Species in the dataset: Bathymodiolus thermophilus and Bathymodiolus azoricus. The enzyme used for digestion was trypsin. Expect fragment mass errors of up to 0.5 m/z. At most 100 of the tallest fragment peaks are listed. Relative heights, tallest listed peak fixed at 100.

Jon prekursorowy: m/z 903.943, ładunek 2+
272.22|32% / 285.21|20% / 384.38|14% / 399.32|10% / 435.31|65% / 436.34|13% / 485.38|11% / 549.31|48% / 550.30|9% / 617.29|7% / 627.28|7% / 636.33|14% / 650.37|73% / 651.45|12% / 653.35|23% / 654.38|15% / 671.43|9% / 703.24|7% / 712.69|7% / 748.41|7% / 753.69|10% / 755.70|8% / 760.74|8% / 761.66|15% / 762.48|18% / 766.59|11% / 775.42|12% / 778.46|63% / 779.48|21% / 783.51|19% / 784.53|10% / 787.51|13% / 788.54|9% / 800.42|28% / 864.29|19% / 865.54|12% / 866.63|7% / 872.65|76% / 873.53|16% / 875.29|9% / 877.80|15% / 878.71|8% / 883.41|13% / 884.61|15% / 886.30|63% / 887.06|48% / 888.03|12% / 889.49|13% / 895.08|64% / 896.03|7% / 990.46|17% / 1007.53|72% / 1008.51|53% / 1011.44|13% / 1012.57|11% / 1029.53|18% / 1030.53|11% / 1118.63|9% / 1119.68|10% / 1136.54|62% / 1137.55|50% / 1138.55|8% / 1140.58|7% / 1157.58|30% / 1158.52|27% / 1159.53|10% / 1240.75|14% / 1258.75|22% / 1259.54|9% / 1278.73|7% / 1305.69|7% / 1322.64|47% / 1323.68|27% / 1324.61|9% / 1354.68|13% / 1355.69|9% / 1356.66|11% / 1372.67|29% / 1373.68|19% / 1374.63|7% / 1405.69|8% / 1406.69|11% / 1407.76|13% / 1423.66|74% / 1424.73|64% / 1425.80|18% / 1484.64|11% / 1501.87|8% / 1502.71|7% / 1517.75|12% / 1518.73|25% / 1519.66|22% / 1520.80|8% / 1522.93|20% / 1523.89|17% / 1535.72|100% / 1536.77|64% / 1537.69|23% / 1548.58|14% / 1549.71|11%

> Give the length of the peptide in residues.
15 residues long.

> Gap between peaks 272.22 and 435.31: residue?
Peak-to-peak difference 163.09; matches tyrosine (Y), residue mass 163.06.

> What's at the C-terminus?
Arginine (R).

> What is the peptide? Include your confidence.
NGLVTWETQQTNYPR
How sure: 99%

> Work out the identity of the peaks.
y2 272.22, b3 285.21, b4 384.38, y3 435.31, y3 iso1 436.34, b5 485.38, y4 549.31, y4 iso1 550.30, y5 650.37, y5 iso1 651.45, b6-H2O 653.35, b6 671.43, y11++ 712.69, y6 778.46, y6 iso1 779.48, b7 800.42, b8-H2O 883.41, y7-NH3 889.49, precursor-H2O++ 895.08, y8-NH3 990.46, y8 1007.53, y8 iso1 1008.51, b9-H2O 1011.44, b9 1029.53, b9 iso1 1030.53, y9 1136.54, y9 iso1 1137.55, b10-NH3 1140.58, b10 1157.58, b10 iso1 1158.52, b11 1258.75, y10-NH3 1305.69, y10 1322.64, y10 iso1 1323.68, b12-H2O 1354.68, b12 1372.67, b12 iso1 1373.68, y11-H2O 1405.69, y11-NH3 1406.69, y11 1423.66, y11 iso1 1424.73, b13-H2O 1517.75, b13-NH3 1518.73, b13-NH3 iso1 1519.66, b13 1535.72, b13 iso1 1536.77